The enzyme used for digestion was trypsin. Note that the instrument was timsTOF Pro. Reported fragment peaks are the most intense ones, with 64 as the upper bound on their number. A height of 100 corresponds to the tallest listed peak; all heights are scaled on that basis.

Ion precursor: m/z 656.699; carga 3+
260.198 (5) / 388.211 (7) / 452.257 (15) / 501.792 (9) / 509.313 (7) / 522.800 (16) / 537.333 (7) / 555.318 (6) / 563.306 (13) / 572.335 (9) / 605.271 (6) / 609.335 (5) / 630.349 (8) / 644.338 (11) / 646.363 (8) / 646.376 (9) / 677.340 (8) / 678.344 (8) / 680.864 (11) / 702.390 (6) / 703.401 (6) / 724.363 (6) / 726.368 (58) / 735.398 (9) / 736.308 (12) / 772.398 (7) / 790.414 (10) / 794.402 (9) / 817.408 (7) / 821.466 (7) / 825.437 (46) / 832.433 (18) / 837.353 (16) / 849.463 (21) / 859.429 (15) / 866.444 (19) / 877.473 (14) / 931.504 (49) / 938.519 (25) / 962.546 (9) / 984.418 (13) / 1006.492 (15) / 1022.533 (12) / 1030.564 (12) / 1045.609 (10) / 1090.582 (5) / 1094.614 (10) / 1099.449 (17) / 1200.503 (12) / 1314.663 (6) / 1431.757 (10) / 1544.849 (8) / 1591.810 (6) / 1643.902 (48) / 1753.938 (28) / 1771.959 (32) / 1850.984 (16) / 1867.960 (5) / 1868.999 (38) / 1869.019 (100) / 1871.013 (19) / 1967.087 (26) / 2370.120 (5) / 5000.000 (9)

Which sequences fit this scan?
1. VPQVLAHEGVLVYSSELK (prob. 99%)

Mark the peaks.
y17: 1869.02
y6: 726.37
b9: 931.50
y15: 1643.90
y7: 825.44
y16: 1771.96
y16-18: 1753.94
y8: 938.52
y17-18: 1850.98
y16-18^2: 877.47
y5: 563.31
b10: 1030.56
y12^2: 680.86
y10: 1094.61
y13: 1431.76
b15^2: 790.41
b11^2: 572.34
y14: 1544.85
b5: 537.33
int. PQVLA: 509.31
b13^2: 703.40
y2: 260.20

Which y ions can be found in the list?
y2, y5, y6, y7, y8, y10, y12, y13, y14, y15, y16 and y17.